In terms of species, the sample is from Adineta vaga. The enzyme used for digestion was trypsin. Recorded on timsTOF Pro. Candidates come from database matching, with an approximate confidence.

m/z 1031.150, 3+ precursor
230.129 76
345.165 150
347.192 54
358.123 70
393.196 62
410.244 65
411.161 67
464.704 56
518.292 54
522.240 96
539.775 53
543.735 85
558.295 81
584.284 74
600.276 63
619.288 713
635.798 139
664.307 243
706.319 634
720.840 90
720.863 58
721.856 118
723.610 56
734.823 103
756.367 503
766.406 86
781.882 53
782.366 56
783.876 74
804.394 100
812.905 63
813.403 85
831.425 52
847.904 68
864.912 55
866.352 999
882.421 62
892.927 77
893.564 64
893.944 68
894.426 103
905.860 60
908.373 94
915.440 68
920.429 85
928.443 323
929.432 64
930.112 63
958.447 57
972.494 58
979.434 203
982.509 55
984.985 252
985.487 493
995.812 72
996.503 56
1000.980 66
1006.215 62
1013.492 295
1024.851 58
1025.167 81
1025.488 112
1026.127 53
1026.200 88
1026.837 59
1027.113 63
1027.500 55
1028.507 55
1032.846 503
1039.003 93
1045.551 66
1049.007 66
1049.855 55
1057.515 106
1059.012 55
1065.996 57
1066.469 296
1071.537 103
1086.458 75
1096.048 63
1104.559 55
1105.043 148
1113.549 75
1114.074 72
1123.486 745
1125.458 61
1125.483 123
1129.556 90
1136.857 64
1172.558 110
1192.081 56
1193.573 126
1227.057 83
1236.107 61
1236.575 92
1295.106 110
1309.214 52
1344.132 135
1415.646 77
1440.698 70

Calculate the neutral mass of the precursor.
Multiplying (m/z − 1.00728) by 3 gives a neutral mass of 3090.428 Da.

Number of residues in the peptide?
Length: 28 residues.

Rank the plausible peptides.
1) NDLNHSNQYIAGLALC(+57.02)ALGSIC(+57.02)SPEMSR | very strong, 99%

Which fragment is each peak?
393.196 → y3+
522.240 → y4+
543.735 → b9++
600.276 → b10++
619.288 → y5+
635.798 → b11++
664.307 → b12++
706.319 → y6+
720.840 → b13++
756.367 → b14++
804.394 → b15-NH3++
812.905 → b15++
813.403 → b15++ 13C
866.352 → y7+
892.927 → b16++
928.443 → b17++
979.434 → y8+
984.985 → b18++
985.487 → b18++ 13C
1013.492 → b19++
1025.488 → p-NH3+++
1066.469 → y9+
1086.458 → b9+
1104.559 → b21-H2O++
1105.043 → b21-NH3++
1113.549 → b21++
1123.486 → y10+
1193.573 → b22++
1236.575 → y11+
1415.646 → b26++
1440.698 → b13+

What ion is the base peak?
m/z 866.352 = y7+; the last 7 residues (CSPEMSR), charge 1+.